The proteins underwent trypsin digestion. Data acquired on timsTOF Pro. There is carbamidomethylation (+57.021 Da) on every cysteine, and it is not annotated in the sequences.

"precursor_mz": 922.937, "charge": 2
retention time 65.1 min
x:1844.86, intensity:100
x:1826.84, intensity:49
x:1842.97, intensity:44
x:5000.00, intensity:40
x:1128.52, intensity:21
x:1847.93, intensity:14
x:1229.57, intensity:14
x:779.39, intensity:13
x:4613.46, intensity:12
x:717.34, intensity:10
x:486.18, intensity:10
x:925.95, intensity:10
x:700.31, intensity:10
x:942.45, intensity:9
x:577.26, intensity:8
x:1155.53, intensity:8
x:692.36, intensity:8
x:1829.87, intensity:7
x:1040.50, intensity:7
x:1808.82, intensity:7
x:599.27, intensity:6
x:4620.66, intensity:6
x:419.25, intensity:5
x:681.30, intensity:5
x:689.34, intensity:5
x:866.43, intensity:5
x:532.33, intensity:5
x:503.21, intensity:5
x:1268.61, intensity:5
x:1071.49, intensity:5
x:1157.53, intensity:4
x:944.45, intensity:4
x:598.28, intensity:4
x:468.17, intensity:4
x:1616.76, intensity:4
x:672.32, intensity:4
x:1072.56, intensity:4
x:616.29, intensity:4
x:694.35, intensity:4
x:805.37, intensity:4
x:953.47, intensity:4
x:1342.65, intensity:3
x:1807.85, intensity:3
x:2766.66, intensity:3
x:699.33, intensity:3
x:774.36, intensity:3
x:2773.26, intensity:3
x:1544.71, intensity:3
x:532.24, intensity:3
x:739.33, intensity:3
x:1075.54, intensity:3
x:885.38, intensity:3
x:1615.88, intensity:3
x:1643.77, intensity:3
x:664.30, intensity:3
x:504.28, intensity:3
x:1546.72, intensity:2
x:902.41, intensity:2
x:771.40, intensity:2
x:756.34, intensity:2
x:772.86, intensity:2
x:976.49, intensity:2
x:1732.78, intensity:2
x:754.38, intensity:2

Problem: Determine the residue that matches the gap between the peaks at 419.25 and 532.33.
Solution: With a residue mass of 113.08, leucine or isoleucine (L/I) matches the gap of 113.08.

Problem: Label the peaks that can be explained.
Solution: y3 +MIR at 419.25 | y4 +I at 532.33 | y5 +C at 692.36 | y6 +S at 779.39 | y7 +Y at 942.45 | y8 +E at 1071.49 | y9 +G at 1128.52 | y10 +T at 1229.57 | y11 +L at 1342.65 | y13 +SD at 1544.71 | y13++ at 772.86 | b5 at 503.21 | b6 +L at 616.29 | b7 +T at 717.34 | b8 +G at 774.36 | b5-NH3 at 486.18 | b6-H2O at 598.28 | b6-NH3 at 599.27 | b7-H2O at 699.33 | b7-NH3 at 700.31 | a7 at 689.34 | prec at 1844.86

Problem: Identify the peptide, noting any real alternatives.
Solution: QTASDLTGEYSCIMIR - 99%

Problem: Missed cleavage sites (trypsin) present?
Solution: None were missed.

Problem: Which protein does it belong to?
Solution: RNA cytidine acetyltransferase (EDS130_LOCUS5079, A0A813TAL9, Adineta ricciae), residues 745 to 760.

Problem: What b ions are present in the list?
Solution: b5, b6, b7 and b8.

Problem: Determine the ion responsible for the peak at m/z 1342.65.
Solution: The signal at m/z 1342.65 corresponds to y11, namely the last 11 residues (LTGEYSCIMIR), charge 1+.